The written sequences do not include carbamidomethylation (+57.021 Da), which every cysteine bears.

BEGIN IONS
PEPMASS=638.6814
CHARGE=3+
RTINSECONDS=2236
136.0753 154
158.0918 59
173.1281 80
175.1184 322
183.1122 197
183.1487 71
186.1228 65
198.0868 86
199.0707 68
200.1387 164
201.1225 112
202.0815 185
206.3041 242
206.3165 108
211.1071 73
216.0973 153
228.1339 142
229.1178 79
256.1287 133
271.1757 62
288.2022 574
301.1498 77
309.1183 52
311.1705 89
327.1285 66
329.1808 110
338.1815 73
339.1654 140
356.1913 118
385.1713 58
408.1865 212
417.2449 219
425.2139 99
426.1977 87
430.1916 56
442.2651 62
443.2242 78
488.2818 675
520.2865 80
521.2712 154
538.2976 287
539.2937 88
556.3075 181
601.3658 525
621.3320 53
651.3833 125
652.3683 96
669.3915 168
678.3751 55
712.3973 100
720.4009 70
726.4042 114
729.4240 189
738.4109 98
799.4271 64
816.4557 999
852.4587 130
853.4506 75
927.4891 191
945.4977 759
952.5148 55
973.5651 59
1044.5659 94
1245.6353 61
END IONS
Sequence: QVQSLISNVESQLAEIR [high, 99%]
Modified residues: none
Monoisotopic mass: 1913.0218 Da
Precursor mass error: +0.3 ppm
Explained intensity: 82%
Bonds covered: 14 of 16
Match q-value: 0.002
Neutral mass: 1913.022 Da
Residues whose order the peaks leave open: Q1-V2, S7-N8
Fragment annotation: [(158.0918, "y1-NH3"), (173.1281, "int SL-CO"), (175.1184, "y1"), (183.1122, "int SL-H2O"), (198.0868, "int QS-H2O"), (200.1387, "a2"), (201.1225, "int SL"), (202.0815, "int SN"), (211.1071, "b2-NH3"), (216.0973, "int QS"), (228.1339, "b2"), (229.1178, "int VE"), (271.1757, "y2-NH3"), (288.2022, "y2"), (301.1498, "int SNV"), (311.1705, "int QSL-H2O"), (329.1808, "int QSL"), (338.1815, "b3-H2O"), (339.1654, "b3-NH3"), (356.1913, "b3"), (417.2449, "y3"), (425.2139, "b4-H2O"), (426.1977, "b4-NH3"), (430.1916, "int SNVE"), (442.2651, "int QSLI"), (443.2242, "b4"), (488.2818, "y4"), (520.2865, "y14^3+"), (538.2976, "b5-H2O"), (556.3075, "b5"), (601.3658, "y5"), (651.3833, "b6-H2O"), (652.3683, "b6-NH3"), (669.3915, "b6"), (712.3973, "y6-NH3"), (729.4240, "y6"), (738.4109, "b7-H2O"), (799.4271, "y7-NH3"), (816.4557, "y7"), (852.4587, "b8-H2O"), (927.4891, "y8-H2O"), (945.4977, "y8"), (952.5148, "b9-NH3"), (1044.5659, "y9"), (1245.6353, "y11")]

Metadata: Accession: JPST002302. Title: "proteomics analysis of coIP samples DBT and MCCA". The sample under study is from Mus musculus. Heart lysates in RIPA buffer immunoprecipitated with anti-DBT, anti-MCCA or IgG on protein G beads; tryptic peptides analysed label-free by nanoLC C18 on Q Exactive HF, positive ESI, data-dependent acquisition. The sample: treatment: anti-MCCA antibody pull-down. The sample was digested using trypsin. Fragmentation method: HCD.